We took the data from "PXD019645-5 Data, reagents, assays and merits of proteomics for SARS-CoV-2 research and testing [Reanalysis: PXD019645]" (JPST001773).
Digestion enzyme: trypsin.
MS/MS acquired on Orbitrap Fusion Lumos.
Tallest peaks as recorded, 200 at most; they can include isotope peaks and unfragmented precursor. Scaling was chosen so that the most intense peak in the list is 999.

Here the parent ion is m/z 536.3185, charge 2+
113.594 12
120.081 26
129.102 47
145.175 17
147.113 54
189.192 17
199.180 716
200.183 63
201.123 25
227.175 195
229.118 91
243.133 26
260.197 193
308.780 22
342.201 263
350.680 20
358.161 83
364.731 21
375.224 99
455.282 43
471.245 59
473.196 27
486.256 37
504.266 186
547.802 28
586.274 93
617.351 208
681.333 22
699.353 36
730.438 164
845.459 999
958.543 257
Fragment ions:
m/z 147.113: y1
m/z 260.197: y2
m/z 375.224: y3
m/z 504.266: y4
m/z 617.351: y5
m/z 730.438: y6
m/z 845.459: y7
m/z 958.543: y8
m/z 227.175: b2
m/z 342.201: b3
m/z 455.282: b4
m/z 129.102: y1-H2O
m/z 486.256: y4-H2O
m/z 199.180: a2
m/z 201.123: int LD-CO
m/z 229.118: int LD
m/z 243.133: int IE
m/z 358.161: int IED
m/z 471.245: int DLIE
m/z 200.183: a2 M+1
Peptide: LLDLIEDLK
Chance of being right: 99%
Close rivals: none
Modifications: none
Molecular formula: C49H86N10O16
Explained intensity: 92%
Cleavages seen: 8 of 8
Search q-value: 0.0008
Stretches of unproven order: none